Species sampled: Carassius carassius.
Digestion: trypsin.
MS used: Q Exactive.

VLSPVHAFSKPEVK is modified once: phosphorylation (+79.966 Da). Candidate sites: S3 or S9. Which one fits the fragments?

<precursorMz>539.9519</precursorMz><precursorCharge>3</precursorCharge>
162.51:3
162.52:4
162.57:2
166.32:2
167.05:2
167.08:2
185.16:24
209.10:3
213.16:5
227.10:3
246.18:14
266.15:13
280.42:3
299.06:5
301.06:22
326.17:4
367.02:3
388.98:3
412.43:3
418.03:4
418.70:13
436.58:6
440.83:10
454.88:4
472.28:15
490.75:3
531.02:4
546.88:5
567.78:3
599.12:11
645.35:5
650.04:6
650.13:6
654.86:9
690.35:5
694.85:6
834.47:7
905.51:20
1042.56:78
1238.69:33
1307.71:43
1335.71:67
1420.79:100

Putting the modification on S3 matches y8 at 905.51, y9 at 1042.56 and y11 at 1238.69; putting it on S9 does not. The position is S3, as in VLS[Phospho]PVHAFSKPEVK.

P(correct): 0.99
Peak annotations:
1420.79 y13-98
1042.56 y9
1307.71 y12-98
1238.69 y11
185.16 a2
905.51 y8
472.28 y4
246.18 y2
834.47 y7
213.16 b2
326.17 int(PEV)
227.10 int(PE)
209.10 int(HA)